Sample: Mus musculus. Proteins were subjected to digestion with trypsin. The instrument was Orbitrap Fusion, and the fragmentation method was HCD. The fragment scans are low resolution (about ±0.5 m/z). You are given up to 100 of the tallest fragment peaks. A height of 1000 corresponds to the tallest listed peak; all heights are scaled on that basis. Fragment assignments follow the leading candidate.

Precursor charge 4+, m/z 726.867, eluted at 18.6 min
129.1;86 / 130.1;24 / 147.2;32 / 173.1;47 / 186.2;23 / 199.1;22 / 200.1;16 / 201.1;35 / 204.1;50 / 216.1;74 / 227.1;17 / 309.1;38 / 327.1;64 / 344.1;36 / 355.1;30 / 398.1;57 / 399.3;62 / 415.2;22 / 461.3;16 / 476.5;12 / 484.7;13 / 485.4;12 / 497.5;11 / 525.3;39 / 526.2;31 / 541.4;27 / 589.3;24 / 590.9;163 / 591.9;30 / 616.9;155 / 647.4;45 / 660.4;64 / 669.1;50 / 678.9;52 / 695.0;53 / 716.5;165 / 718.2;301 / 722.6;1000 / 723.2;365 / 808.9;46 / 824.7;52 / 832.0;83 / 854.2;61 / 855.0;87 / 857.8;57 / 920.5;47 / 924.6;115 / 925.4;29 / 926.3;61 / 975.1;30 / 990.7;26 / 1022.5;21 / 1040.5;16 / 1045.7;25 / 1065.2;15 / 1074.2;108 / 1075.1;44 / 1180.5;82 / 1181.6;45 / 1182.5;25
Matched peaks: {"y1-H2O": 129.1, "y1": 147.2, "b2-NH3": 199.1, "y2": 204.1, "b2": 216.1, "b3-NH3": 327.1, "b3": 344.1, "b4-NH3": 398.1, "y8^2": 399.3, "b4": 415.2, "y5": 461.3, "b5-H2O": 525.3, "y6": 589.3, "y12^2": 590.9, "y18^3": 616.9, "y13^2": 647.4, "y7": 660.4, "y21^3": 716.5, "parent-H2O^4": 722.6, "y18^2": 924.6, "y19^2": 975.1, "y21^2": 1074.2, "y12": 1180.5}
Rank 1: QSQAQSKPTTPEKAELPNGDHAQSGLGK - very high
Chemical formula: C121H198N38O45
Bond coverage: 14 of 27
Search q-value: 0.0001
Residues whose order the peaks leave open: Q1-S2, Q5-K7, P8-T9, P11-E15, P17-D20, S24-L26